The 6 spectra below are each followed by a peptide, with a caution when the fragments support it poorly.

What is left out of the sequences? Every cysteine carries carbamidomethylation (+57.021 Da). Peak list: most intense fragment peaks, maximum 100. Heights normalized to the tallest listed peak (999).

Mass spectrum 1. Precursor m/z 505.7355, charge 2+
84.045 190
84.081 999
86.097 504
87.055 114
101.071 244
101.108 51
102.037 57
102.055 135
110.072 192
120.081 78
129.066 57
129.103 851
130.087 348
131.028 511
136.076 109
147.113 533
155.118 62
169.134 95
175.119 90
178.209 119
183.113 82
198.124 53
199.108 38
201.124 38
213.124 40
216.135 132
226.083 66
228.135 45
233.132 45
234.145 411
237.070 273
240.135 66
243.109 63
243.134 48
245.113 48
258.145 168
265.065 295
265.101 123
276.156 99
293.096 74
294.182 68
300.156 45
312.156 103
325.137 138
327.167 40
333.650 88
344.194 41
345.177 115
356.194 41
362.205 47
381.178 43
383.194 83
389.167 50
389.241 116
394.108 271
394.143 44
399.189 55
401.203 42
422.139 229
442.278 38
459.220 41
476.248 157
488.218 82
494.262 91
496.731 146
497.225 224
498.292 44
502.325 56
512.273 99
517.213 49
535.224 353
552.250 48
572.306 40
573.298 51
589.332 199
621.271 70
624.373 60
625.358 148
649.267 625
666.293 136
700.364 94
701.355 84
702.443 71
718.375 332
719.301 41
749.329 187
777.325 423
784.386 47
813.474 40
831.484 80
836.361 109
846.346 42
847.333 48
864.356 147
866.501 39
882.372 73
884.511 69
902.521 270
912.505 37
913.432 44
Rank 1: no peptide assigned

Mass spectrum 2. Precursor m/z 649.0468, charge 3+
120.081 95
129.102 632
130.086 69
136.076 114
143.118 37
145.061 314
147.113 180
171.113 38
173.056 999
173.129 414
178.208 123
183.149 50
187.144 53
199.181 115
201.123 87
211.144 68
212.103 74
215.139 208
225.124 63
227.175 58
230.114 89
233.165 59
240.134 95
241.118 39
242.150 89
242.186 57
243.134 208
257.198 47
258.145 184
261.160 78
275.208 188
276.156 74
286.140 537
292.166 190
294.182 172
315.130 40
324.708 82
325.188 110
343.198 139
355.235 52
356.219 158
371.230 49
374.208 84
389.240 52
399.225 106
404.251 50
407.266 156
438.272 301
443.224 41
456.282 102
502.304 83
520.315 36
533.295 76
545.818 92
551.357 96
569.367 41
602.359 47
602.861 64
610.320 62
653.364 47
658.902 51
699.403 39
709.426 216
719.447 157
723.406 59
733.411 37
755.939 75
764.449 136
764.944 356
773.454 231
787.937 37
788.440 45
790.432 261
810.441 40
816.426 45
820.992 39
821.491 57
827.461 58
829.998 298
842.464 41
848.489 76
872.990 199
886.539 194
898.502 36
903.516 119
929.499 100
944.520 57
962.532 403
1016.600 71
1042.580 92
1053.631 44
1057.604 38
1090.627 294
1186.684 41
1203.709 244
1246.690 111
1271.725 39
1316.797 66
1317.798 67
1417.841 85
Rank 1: (ac)-ELIQTILKNEAPIYKK selected as M+2
ID confidence: 99%
Alternatives: none in contention
Elemental formula: C90H151N21O26
Matched intensity: 44%
Fragment ions:
129.102	y1-H2O
130.086	y1-NH3
136.076	Y immonium
147.113	y1
257.198	y2-H2O
275.208	y2
315.130	int NEA
324.708	y5 2+
325.188	int IQT-H2O
343.198	int IQT
355.235	int LIQ
374.208	int PIY
438.272	y3
443.224	int KNEA
456.282	int LIQT
502.304	int PIYK
545.818	y9 2+
551.357	y4
602.359	y10 2+
602.861	y10 2+ isotope
658.902	y11 2+
709.426	y12 2+
719.447	y6
764.449	y13-H2O 2+
764.944	y13-NH3 2+
773.454	y13 2+
820.992	y14-H2O 2+
821.491	y14-NH3 2+
829.998	y14 2+
848.489	y7
886.539	y15 2+
944.520	y8-H2O
962.532	y8
1090.627	y9
1186.684	y10-NH3
1203.709	y10
1316.797	y11
1317.798	y11 isotope
1417.841	y12

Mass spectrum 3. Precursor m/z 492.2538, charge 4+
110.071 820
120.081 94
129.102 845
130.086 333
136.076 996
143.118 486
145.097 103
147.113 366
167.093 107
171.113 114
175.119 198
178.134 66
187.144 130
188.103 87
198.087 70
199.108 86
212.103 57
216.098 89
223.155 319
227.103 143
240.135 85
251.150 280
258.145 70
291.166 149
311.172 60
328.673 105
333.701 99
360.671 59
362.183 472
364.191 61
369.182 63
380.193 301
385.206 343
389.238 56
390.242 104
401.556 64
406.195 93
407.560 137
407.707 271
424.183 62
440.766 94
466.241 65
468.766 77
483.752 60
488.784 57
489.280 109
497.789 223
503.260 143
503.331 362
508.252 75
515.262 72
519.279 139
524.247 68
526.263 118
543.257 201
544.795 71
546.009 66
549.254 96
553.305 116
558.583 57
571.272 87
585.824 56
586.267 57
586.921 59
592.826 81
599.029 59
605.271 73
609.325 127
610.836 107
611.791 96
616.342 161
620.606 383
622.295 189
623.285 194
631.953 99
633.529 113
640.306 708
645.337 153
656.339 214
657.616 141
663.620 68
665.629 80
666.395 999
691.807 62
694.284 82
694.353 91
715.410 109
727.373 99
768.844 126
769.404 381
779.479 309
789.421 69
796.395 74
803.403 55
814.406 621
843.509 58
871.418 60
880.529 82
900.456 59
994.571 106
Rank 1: unidentified

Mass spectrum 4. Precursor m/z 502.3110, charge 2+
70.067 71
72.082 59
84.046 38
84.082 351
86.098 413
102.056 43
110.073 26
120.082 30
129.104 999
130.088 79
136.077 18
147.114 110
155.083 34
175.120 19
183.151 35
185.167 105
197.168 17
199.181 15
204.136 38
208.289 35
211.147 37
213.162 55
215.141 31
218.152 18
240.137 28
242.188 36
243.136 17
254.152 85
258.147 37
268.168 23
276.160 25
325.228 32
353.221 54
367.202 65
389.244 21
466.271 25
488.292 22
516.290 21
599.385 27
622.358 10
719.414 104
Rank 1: (ac)-IKPGVVYGK selected as M+1
ID confidence: 99%
Alternatives: none in contention
Elemental formula: C48H79N11O12
Matched intensity: 76%
Fragment ions:
70.067	P immonium
72.082	V immonium
84.082	K-NH3 immonium
86.098	L/I immonium
129.104	y1-H2O
130.088	y1-NH3
136.077	Y immonium
147.114	y1
204.136	y2
254.152	int PGV
353.221	int PGVV
367.202	y3
466.271	y4
516.290	int PGVVY
622.358	y6
719.414	y7

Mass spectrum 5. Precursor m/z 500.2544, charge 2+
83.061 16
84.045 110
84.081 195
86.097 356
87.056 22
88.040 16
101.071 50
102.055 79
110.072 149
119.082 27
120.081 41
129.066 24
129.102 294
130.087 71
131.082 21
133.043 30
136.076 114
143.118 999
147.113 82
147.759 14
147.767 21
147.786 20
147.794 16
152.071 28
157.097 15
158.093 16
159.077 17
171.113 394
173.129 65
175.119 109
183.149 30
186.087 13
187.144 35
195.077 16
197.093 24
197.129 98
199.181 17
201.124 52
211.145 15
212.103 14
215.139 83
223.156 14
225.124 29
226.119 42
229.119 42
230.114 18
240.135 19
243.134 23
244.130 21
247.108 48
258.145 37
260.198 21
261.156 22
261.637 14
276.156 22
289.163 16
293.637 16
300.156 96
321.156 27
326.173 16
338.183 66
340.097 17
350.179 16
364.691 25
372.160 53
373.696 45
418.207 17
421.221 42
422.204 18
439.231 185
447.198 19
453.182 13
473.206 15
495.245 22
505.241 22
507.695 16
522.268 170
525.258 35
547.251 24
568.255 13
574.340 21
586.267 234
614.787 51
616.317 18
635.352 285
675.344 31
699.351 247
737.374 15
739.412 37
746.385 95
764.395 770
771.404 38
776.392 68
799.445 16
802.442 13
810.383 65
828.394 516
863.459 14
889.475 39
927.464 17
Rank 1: AVEIM(ox)TYR selected as M+1
ID confidence: 99%
Alternatives: none in contention
Elemental formula: C43H71N11O14S
Matched intensity: 67%
Fragment ions:
84.045	E-H2O immonium
86.097	L/I immonium
102.055	E immonium
136.076	Y immonium
143.118	a2
158.093	y1-NH3
171.113	b2
175.119	y1
201.124	int VE-CO
215.139	int EI-CO
225.124	int EI-H2O
229.119	int VE
243.134	int EI
261.637	y4-CH4SO 2+
293.637	y4 2+
300.156	b3
321.156	y2-NH3
338.183	y2
350.179	y5 2+
421.221	y3-H2O
422.204	y3-NH3
439.231	y3
522.268	y4-CH4SO
568.255	y4-H2O
586.267	y4
635.352	y5-CH4SO
699.351	y5
764.395	y6-CH4SO
810.383	y6-H2O
828.394	y6
863.459	y7-CH4SO
927.464	y7

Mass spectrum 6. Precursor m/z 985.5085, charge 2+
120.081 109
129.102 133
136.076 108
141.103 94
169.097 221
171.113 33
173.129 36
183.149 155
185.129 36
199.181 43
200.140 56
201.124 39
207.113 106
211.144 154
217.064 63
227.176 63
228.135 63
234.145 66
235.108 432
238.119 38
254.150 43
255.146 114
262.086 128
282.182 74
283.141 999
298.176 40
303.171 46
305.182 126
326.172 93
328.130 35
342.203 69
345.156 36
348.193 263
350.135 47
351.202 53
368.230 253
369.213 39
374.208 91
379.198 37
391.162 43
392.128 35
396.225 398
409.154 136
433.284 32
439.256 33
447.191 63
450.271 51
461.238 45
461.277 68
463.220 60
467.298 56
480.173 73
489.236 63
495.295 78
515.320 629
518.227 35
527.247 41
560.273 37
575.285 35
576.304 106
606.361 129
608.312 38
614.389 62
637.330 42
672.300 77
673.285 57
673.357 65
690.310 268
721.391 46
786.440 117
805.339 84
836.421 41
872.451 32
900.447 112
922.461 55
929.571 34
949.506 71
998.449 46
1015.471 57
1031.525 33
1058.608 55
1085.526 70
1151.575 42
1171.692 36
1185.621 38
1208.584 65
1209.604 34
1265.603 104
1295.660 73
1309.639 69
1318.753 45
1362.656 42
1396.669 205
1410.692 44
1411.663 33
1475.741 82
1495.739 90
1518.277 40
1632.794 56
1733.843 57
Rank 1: M(ox)NFQDFIETTLVPIASK
ID confidence: 90%
Alternatives: none in contention
Elemental formula: C89H140N20O28S
Matched intensity: 17%
Fragment ions:
120.081	F immonium
129.102	y1-H2O
234.145	y2
262.086	b2
305.182	y3
345.156	b3-CH4SO
392.128	b3-NH3
409.154	b3
515.320	y5
614.389	y6
929.571	y9
1058.608	y10
1171.692	y11
1318.753	y12

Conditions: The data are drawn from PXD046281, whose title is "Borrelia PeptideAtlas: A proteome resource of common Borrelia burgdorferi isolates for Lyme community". The sample is from Borreliella burgdorferi. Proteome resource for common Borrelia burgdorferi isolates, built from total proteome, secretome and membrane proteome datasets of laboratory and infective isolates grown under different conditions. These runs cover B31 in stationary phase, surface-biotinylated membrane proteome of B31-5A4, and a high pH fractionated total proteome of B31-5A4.